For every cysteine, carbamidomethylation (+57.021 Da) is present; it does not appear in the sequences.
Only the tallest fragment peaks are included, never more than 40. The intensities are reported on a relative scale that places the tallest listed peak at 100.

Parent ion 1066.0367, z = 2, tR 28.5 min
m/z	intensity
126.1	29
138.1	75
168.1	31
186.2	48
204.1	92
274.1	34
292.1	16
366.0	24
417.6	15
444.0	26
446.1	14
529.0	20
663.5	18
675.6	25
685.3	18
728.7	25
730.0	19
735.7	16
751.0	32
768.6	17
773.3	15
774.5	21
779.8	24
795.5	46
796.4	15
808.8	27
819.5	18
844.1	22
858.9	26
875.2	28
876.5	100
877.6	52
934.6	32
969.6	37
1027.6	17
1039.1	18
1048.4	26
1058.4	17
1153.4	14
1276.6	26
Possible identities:
#1 SSPLDNKLNVEDVDSTKNR (prob. 0.90)
PTMs: none
Elemental formula: C87H147N27O35
Theoretical neutral mass: 2130.0553 Da
Share of listed intensity explained: 11%
Source protein: Secretogranin-3 (SCG3, Q8WXD2)
Taxon: Homo sapiens
Neutral mass: 2130.059 Da
Order not fixed by the main ion series: S1-L8, V10-E11, V13-T16, K17-R19
Labelled peaks: 969.6 b(9) | 934.6 y(8) | 1276.6 y(11) | 819.5 y(7) | 417.6 y(3)

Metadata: In terms of species, the sample is from Homo sapiens. Recorded for this sample: material: cerebrospinal fluid; time: first demyelinating attack. The peptides come from proteins digested with trypsin. What were the spectra measured on? Orbitrap Fusion. Fragment tolerance: 0.5 m/z.